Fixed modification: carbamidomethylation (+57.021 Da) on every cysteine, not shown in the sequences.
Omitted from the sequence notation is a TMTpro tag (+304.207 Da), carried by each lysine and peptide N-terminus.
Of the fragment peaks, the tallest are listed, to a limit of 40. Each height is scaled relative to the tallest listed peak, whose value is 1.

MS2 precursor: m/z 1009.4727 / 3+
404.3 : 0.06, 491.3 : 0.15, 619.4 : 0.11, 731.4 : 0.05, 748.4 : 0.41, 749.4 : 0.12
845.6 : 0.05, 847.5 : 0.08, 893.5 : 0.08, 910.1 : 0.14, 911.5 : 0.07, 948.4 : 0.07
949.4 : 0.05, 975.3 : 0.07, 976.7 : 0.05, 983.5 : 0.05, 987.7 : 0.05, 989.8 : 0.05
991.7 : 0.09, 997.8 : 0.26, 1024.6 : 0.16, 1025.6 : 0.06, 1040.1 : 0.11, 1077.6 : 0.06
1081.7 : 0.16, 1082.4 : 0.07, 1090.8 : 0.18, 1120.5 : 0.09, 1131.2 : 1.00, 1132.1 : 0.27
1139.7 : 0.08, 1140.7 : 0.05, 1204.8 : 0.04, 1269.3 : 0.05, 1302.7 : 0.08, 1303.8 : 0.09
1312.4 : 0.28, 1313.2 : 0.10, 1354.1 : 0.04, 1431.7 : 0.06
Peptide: SGGELYIDYEEEEMETVEQSTQR (very strong)
Modified residues: only the fixed ones
Elemental formula: C121[13C]7H197N29[15N]2O51S
Calculated mass: 3025.3671 Da
Precursor mass error: +9.6 ppm
Cleavages seen: 12 of 22
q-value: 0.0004
Protein's organism: Homo sapiens
Peaks accounted for:
404.3 y3
491.3 y4
619.4 y5
748.4 y6 or b5
845.6 b12++
847.5 y7
893.5 b6-H2O
910.1 b13++
911.5 b6
948.4 y8
949.4 y8 M+1
1024.6 b7
1025.6 b7 M+1
1040.1 b15++
1077.6 y9
1081.7 b16-H2O++
1090.8 b16++
1131.2 b17-H2O++ or y18-H2O++
1139.7 b8 or y18++
1204.8 b18++
1302.7 b9
1312.4 b20++
1431.7 b10

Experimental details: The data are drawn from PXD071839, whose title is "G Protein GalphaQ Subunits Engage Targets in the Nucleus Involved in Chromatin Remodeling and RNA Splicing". The sample derives from Homo sapiens. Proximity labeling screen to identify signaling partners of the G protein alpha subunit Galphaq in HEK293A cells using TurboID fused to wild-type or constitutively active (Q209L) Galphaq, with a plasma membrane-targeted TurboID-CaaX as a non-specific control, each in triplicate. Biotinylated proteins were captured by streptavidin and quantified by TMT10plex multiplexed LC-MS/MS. Conditions of this sample: strain: HEK293A; material: cells; extract: streptavidin pulldown of biotinylated proteins; multiplexed conditions: Galphaq(Q209L)-TurboID, Galphaq(wild type)-TurboID, TurboID-CaaX control. Enzymatic digestion was performed using trypsin. Note that the data were acquired on Orbitrap Fusion with CID fragmentation. The fragment scans are low resolution (about ±0.5 m/z).